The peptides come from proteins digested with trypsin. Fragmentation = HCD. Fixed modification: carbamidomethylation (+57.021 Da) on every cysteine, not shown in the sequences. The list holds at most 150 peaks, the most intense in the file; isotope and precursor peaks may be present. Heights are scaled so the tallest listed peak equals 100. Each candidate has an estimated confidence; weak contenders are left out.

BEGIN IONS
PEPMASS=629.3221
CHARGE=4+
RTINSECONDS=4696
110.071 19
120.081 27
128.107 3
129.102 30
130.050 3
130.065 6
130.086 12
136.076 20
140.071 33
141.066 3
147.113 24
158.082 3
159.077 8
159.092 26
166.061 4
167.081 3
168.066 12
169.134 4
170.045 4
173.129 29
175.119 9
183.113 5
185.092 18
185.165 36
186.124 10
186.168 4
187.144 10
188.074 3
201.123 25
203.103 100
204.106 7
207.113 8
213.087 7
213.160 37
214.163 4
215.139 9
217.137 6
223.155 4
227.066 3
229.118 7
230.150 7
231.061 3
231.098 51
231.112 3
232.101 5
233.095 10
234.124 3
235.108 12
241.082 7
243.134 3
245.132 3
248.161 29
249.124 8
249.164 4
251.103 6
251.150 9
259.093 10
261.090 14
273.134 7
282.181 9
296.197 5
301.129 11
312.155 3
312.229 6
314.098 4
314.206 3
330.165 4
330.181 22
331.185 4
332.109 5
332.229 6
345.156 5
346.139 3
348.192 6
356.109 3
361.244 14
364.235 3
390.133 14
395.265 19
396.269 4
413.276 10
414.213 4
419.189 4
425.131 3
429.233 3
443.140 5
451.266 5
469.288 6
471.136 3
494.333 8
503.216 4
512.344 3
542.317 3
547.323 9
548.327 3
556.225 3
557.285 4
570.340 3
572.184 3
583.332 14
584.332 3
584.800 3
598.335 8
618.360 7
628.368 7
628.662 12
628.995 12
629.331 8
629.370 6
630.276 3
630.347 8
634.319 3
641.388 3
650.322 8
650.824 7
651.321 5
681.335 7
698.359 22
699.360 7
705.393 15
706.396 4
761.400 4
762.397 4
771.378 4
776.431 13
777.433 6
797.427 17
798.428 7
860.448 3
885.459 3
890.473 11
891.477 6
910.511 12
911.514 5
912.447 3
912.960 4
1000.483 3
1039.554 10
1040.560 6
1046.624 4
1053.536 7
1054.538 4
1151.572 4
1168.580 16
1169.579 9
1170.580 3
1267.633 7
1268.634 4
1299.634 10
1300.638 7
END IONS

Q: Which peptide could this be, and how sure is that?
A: TEFSIIHYAGKVDYNASAWLTK, 0.99

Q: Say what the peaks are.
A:
a(2)	203.10
b(2)	231.10
y(1)-H2O	129.10
y(2)	248.16
F immonium	120.08
W immonium	159.09
y(1)	147.11
int FSI-H2O	330.18
Y immonium	136.08
H immonium	110.07
y(6)	705.39
y(3)	361.24
y(7)	776.43
y(1)-NH3	130.09
y(8)	890.47
y(4)	547.32
y(5)	618.36
b(2)-H2O	213.09
y(2)-H2O	230.15
a(2) 13C	204.11
y(9)	1053.54
y(11)	1267.63
int FSI	348.19
y(8) 13C	891.48
y(7) 13C	777.43
int SIIH	451.27
int SII-H2O	296.20
b(2) 13C	232.10
int SAW	345.16
y(9) 13C	1054.54
int FSI-H2O 13C	331.19
y(6) 13C	706.40
int IHY	414.21
y(2) 13C	249.16
y(11) 13C	1268.63
int SII	314.21
int IIH	364.24
y(11) 2+	634.32
y(4) 13C	548.33
Likely also present: VLVTVEEDDTIMEELVDNHGKK [z=4] - b(2) 213.16, b(3) 312.23, y(3) 332.23, b(4) 413.28, y(4) 469.29, b(5) 512.34, y(5) 583.33, b(6) 641.39, y(6) 698.36, y(7) 797.43, b(8) 885.46, y(8) 910.51, b(9) 1000.48, y(9) 1039.55, y(11) 1299.63